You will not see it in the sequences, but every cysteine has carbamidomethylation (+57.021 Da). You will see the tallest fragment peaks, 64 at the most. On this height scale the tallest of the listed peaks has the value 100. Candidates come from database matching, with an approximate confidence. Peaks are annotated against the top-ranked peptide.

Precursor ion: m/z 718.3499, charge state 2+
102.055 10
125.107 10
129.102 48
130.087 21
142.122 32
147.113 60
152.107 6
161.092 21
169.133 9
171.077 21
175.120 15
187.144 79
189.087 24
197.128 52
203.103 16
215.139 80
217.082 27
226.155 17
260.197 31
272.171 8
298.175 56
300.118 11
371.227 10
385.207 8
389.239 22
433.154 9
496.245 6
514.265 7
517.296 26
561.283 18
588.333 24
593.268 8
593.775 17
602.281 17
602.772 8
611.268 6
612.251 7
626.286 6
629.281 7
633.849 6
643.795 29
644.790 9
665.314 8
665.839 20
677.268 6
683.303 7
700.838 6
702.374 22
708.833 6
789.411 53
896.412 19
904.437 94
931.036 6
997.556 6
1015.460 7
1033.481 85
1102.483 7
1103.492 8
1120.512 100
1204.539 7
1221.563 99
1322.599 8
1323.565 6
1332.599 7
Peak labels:
y1 147.113
y2 260.197
y3 389.239
y4 517.296
y5 588.333
y6 702.374
y7 789.411
y8 904.437
y9 1033.481
y10 1120.512
y11 1221.563
y12 1322.599
b2 215.139
y1-H2O 129.102
y1-NH3 130.087
y3-H2O 371.227
y9-H2O 1015.460
y10-NH3 1103.492
y11-NH3 1204.539
y11-H2O++ 602.281
y11-NH3++ 602.772
b2-H2O 197.128
b3-H2O 298.175
b4-H2O 385.207
b6-H2O 629.281
a2 187.144
int(TS-CO) 161.092
int(TS-H2O) 171.077
int(TS) 189.087
int(TT) 203.103
int(SE) 217.082
int(TSED) 433.154
imm E 102.055
Best match: LTTSEDSNAQEIK
Match confidence: 99%
PTMs: none
Calculated mass: 1434.6838 Da
Share of listed intensity explained: 78%
From protein: Lipid droplet-associated hydrolase (LDAH, Q9H6V9)
Location: 95-107
Order not fixed by the main ion series: none

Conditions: Taxon: Homo sapiens. Sample details: run type: fraction series; strain: Hep3B; material: cells; health: hepatocellular carcinoma; method: Q Exactive, data-dependent LC-MS/MS; fraction: fraction 14. How were the ions fragmented? By HCD.